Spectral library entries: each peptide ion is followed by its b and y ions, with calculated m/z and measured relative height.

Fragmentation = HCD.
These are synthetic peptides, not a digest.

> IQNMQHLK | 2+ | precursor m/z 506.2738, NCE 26
147.1128|80 "y1"
242.1499|390 "b2"
260.1969|70 "y2"
356.1928|70 "b3"
385.7025|20 "y6(2+)"
397.2558|80 "y3"
449.7318|290 "y7(2+)"
487.2333|20 "b4"
525.3143|70 "y4"
656.3549|120 "y5"
752.3508|50 "b6"
770.3978|1000 "y6"
865.4349|70 "b7"
898.4564|150 "y7"

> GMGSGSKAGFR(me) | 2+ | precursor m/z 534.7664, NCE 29
189.0692|200 "b2"
189.1346|180 "y1"
246.0907|50 "b3"
333.1227|40 "b4"
368.7086|110 "y7(2+)"
393.2245|150 "y3"
412.2247|320 "y8(2+)"
440.7354|1000 "y9(2+)"
464.2616|320 "y4"
506.2556|290 "y10(2+)"
592.3566|200 "y5"
676.3083|50 "b8"
679.3886|110 "y6"
736.4100|390 "y7"
823.4421|140 "y8"
880.4636|650 "y9"

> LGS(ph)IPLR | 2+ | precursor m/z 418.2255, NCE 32
171.1128|100 "b2"
175.1190|260 "y1"
288.2030|30 "y2"
338.1112|60 "b3"
385.2558|1000 "y3"
498.3398|120 "y4"
665.3382|10 "y5"
722.3597|10 "y6"

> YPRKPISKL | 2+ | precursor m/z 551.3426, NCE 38
132.1019|48 "y1"
260.1969|381 "y2"
347.2289|190 "y3"
417.2245|238 "b3"
469.8109|226 "y8(2+)"
485.7953|1000 "b8(2+)"
545.3195|393 "b4"
642.3722|71 "b5"
755.4563|964 "b6"
842.4883|357 "b7"
938.6146|143 "y8"
970.5833|71 "b8"

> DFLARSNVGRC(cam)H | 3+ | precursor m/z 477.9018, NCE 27
156.0768|60 "y1"
263.1026|150 "b2"
314.6528|10 "y5(2+)"
376.1867|20 "b3"
493.2409|40 "y8(2+)"
528.7594|480 "y9(2+)"
585.3015|1000 "y10(2+)"
628.2984|10 "y5"
638.8144|20 "b11(2+)"
658.8356|20 "y11(2+)"
804.3999|30 "b7"

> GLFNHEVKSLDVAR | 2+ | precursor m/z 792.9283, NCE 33
171.1128|116 "b2"
175.1190|372 "y1"
246.1561|70 "y2"
318.1812|105 "b3"
345.2245|732 "y3"
460.2514|163 "y4"
569.2831|291 "b5"
573.3355|105 "y5"
577.3198|535 "y10(2+)"
620.8196|35 "b11(2+)"
634.3413|442 "y11(2+)"
660.3675|570 "y6"
698.3256|465 "b6"
707.8755|407 "y12(2+)"
764.4175|47 "y13(2+)"
788.4625|756 "y7"
797.3940|267 "b7"
887.5309|977 "y8"
925.4890|70 "b8"
1016.5735|1000 "y9"
1153.6324|453 "y10"
1240.6321|198 "b11"
1267.6753|244 "y11"
1410.7375|58 "b13"
1414.7438|58 "y12"

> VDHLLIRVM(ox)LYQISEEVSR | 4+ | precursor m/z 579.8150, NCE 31
175.1190|130 "y1"
262.1510|190 "y2"
352.1616|170 "b3"
353.6719|30 "y6(2+)"
361.2194|290 "y3"
365.2111|40 "b9(3+)"
465.2456|150 "b4"
473.7953|30 "b8(2+)"
490.2620|580 "y4"
547.3130|370 "b9(2+)"
566.6517|60 "b14(3+)"
578.3297|140 "b5"
603.8550|700 "b10(2+)"
619.3046|650 "y5"
685.3867|470 "b11(2+)"
691.4138|70 "b6"
706.3366|1000 "y6"
749.4160|620 "b12(2+)"
805.9580|30 "b13(2+)"
819.4207|210 "y7"
946.5833|20 "b8"
1093.6187|30 "b9"
1206.7028|30 "b10"
1369.7661|50 "b11"

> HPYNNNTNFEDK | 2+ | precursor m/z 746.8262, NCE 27
147.1128|140 "y1"
235.1190|1000 "b2"
262.1397|310 "y2"
391.1823|90 "y3"
398.1823|40 "b3"
512.2252|20 "b4"
538.2507|80 "y4"
551.7387|20 "b9(2+)"
626.2681|10 "b5"
629.7704|20 "y10(2+)"
652.2937|60 "y5"
678.2968|980 "y11(2+)"
740.3110|20 "b6"
753.3414|50 "y6"
841.3588|30 "b7"
867.3843|40 "y7"
955.4017|40 "b8"
981.4272|50 "y8"
1095.4701|170 "y9"
1102.4701|40 "b9"
1231.5127|70 "b10"
1258.5334|500 "y10"
1346.5397|60 "b11"
1355.5862|190 "y11"

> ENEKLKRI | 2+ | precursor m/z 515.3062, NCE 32
244.0928|140 "b2"
288.2030|210 "y2"
329.2421|100 "y5(2+)"
393.7634|100 "y6(2+)"
416.2980|410 "y3"
449.7589|1000 "b7(2+)"
450.7849|390 "y7(2+)"
529.3820|870 "y4"
657.4770|460 "y5"
786.5196|240 "y6"

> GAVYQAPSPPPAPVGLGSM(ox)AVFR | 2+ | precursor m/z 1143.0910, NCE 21
175.1190|60 "y1"
228.1343|50 "b3"
322.1874|50 "y2"
391.1976|50 "b4"
519.2562|90 "b5"
590.2933|610 "b6"
687.3461|50 "b7"
756.4056|380 "y15(2+)"
774.3781|440 "b8"
783.3818|80 "y7"
848.4480|730 "y17(2+)"
871.4308|70 "b9"
883.9666|420 "y18(2+)"
947.9958|190 "y19(2+)"
953.4873|70 "y9"
1029.5275|230 "y20(2+)"
1079.0616|60 "y21(2+)"
1136.5735|130 "b12"
1149.6085|200 "y11"
1317.6984|40 "y13"
1414.7511|100 "y14"
1502.8002|50 "b16"
1511.8040|790 "y15"
1598.8359|70 "y16"
1695.8887|1000 "y17"
1766.9258|160 "y18"
1963.9946|50 "b21"

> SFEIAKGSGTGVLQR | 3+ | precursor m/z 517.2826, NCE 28
175.1190|40 "y1"
208.6344|30 "y3(2+)"
235.1077|410 "b2"
258.1686|10 "y4(2+)"
286.6794|10 "y5(2+)"
303.1775|60 "y2"
337.2032|10 "y6(2+)"
364.1503|160 "b3"
416.2616|220 "y3"
477.2344|20 "b4"
501.7882|190 "y10(2+)"
515.3300|40 "y4"
518.2589|60 "b11(2+)"
537.3067|340 "y11(2+)"
572.3515|150 "y5"
593.8488|370 "y12(2+)"
658.3701|1000 "y13(2+)"
673.3992|20 "y6"
730.4206|40 "y7"
731.9042|20 "y14(2+)"
817.4526|30 "y8"
874.4741|160 "y9"
1002.5691|20 "y10"
1035.5105|20 "b11"
1073.6062|20 "y11"

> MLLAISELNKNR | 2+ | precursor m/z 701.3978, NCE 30
175.1190|70 "y1"
245.1318|520 "b2"
289.1619|50 "y2"
358.2159|390 "b3"
417.2568|40 "y3"
429.2530|380 "b4"
430.7329|60 "y7(2+)"
487.2749|110 "y8(2+)"
522.7935|230 "y9(2+)"
531.2997|110 "y4"
542.3371|60 "b5"
579.3355|580 "y10(2+)"
635.8775|130 "y11(2+)"
644.3839|140 "y5"
773.4265|200 "y6"
860.4584|1000 "y7"
973.5425|570 "y8"
1044.5796|540 "y9"
1157.6637|320 "y10"

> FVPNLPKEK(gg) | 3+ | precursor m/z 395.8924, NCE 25
247.1441|340 "b2"
261.1557|70 "y1"
308.1767|30 "y4(2+)"
364.7187|20 "y5(2+)"
390.1983|50 "y2"
470.2665|1000 "y7(2+)"
518.2933|80 "y3"
519.8007|30 "y8(2+)"
615.3461|1000 "y4"
728.4301|300 "y5"
842.4730|270 "y6"

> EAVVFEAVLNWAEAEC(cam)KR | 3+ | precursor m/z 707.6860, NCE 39
175.1190|480 "y1"
201.0870|1000 "b2"
300.1554|360 "b3"
303.2139|70 "y2"
463.2446|100 "y3"
546.2922|70 "b5"
582.2667|60 "y9(2+)"
592.2872|80 "y4"
638.8088|80 "y10(2+)"
663.3243|300 "y5"
792.3669|340 "y6"
863.4040|600 "y7"
1049.4833|360 "y8"
1163.5262|500 "y9"
1276.6102|380 "y10"
1375.6787|50 "y11"
1446.7158|50 "y12"